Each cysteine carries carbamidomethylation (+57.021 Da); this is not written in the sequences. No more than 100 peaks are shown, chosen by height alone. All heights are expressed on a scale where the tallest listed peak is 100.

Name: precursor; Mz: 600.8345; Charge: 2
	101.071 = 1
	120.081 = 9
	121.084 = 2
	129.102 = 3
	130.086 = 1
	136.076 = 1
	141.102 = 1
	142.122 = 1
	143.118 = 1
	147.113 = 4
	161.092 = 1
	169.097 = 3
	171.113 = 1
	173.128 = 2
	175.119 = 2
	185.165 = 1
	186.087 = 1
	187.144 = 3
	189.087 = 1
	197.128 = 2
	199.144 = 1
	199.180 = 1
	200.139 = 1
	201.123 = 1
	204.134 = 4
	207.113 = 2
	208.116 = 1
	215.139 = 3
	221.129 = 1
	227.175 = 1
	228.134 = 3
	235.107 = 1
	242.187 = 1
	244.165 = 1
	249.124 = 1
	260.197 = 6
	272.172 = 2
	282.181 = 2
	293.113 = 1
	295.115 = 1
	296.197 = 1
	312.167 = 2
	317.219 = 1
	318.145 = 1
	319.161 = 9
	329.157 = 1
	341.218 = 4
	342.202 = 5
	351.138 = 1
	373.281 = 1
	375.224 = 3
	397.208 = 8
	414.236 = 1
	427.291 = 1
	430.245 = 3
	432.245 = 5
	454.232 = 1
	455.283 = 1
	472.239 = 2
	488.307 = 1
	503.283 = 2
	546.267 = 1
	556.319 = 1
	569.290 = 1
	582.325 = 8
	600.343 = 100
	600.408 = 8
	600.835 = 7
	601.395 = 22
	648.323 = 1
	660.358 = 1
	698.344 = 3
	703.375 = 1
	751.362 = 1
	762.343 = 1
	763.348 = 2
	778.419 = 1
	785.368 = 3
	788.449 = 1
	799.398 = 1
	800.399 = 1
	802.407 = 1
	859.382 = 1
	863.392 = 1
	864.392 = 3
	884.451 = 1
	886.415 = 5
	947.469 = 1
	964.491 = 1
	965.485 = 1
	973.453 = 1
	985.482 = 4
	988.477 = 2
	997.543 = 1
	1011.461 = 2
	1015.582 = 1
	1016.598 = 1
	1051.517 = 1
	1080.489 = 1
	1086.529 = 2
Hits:
* GQNLKDEVLGK (prob. 0.90)
Mods: none
Monoisotopic mass: 1199.6510 Da
Error: +2.9 ppm
Explained intensity: 8%
Bond coverage: 6 of 10
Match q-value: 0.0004
Labelled peaks: 600.835 = p++ | 204.134 = y2+ | 147.113 = y1+ | 129.102 = y1-H2O+ | 186.087 = b2+ | 788.449 = y7+ | 1015.582 = y9+ | 130.086 = y1-NH3+ | 317.219 = y3+ | 660.358 = y6+ | 884.451 = b8+ | 101.071 = immonium Q

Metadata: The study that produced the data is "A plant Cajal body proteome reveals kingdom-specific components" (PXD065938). Organism of origin: Nicotiana benthamiana. Experimental condition: material: leaf nuclear fractions and isolated Cajal bodies; extract: fluorescence-activated sorted nuclei and particles, crosslink reversed; method: label-free, Orbitrap Exploris 480, top20 HCD; pooled peak list. Enzyme used for proteolysis: trypsin. Fragment m/z values are singly charged equivalents where a charge could be assigned, and as recorded otherwise.